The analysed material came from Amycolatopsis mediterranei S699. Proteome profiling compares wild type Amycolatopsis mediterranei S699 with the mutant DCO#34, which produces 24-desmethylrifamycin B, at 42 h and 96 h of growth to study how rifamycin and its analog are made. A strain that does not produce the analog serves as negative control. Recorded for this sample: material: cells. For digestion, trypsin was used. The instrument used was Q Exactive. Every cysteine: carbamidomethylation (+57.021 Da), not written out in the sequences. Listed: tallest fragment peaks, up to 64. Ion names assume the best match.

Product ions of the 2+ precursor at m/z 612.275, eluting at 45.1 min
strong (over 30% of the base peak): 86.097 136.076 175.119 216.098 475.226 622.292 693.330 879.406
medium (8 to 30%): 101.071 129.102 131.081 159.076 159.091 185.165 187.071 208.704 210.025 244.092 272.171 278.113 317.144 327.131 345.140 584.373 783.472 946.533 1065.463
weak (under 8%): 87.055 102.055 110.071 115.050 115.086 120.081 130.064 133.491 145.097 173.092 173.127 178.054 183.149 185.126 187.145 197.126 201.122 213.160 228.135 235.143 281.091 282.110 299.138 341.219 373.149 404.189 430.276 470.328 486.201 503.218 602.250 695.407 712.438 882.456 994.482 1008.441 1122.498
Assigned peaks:
m/z 175.12: y1+
m/z 404.19: y3+
m/z 475.23: y4+
m/z 622.29: y5+
m/z 693.33: y6+
m/z 879.41: y7+
m/z 1008.44: y8+
m/z 1065.46: y9+
m/z 1122.50: y10+
m/z 159.08: b2+
m/z 216.10: b3+
m/z 345.14: b4+
m/z 602.25: b6+
m/z 327.13: b4-H2O+
m/z 131.08: a2+
m/z 317.14: a4+
m/z 115.05: int. GG
m/z 187.07: int. GE
m/z 244.09: int. GGE
m/z 373.15: int. GEW
m/z 87.06: imm. N
m/z 102.06: imm. E
m/z 120.08: imm. F
m/z 159.09: imm. W
Possible peptides:
1) TGGEWAFANDR (almost certain, 99%)
PTMs: none
Backbone bonds with an ion: 9 of 10
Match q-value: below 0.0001
Source protein: Activator of HSP90 ATPase (RAM_20870, A0A9R0U9B6)
Organism: Amycolatopsis mediterranei
Precursor neutral mass: 1222.535 Da